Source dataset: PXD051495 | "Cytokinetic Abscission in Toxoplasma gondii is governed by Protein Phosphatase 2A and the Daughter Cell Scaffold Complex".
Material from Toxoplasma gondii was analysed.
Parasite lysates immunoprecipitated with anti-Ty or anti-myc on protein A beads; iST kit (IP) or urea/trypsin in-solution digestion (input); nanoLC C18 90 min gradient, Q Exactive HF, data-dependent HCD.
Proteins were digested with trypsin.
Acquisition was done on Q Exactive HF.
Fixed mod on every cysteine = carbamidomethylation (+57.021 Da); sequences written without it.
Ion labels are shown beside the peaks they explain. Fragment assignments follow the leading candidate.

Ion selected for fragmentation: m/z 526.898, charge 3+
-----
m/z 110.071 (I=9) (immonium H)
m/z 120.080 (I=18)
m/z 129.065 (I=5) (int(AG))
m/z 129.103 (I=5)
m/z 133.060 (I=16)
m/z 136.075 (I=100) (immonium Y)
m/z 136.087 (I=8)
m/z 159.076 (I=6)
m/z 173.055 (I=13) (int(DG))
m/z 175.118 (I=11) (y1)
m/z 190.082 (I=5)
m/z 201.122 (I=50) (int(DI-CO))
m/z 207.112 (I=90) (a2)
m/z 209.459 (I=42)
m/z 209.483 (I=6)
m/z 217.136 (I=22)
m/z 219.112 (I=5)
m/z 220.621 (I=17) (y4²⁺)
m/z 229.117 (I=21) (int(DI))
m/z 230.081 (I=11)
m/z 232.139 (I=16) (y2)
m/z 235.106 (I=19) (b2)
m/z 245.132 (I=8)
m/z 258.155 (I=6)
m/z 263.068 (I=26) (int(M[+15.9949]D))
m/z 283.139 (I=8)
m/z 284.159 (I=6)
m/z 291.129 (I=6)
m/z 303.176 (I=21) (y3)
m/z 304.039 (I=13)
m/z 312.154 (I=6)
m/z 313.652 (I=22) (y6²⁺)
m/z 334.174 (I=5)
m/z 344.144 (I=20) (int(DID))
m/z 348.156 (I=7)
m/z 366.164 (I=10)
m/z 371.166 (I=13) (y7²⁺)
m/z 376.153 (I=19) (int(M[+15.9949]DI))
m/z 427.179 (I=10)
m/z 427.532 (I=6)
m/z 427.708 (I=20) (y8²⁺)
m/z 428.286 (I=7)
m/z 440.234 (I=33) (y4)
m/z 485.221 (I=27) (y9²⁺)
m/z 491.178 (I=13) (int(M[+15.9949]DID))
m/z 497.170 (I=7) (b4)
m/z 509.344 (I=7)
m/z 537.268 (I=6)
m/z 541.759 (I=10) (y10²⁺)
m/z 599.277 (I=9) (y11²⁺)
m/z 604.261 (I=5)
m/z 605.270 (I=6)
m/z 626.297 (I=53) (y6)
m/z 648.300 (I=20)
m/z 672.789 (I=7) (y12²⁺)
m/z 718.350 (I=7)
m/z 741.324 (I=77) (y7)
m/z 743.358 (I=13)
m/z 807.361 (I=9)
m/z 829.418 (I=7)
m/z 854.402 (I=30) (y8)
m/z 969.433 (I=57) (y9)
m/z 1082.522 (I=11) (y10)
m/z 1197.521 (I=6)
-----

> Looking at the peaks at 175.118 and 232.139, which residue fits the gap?
gap=57.021; residue=glycine (G); residue mass=57.021

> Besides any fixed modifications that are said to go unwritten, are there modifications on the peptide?
Yes, it bears oxidation on M3.

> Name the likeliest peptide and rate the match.
AYM[+15.9949]DIDIDGEHAGR (almost certain, 99%)

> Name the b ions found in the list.
b2 and b4.

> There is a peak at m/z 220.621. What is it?
That peak, m/z 220.621, is y4²⁺: the last 4 residues (HAGR), charge 2+.

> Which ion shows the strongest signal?
You are looking at immonium Y at m/z 136.075, which corresponds to the immonium ion of tyrosine.

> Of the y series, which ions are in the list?
y1, y2, y3, y4, y6, y7, y8, y9, y10, y11 and y12.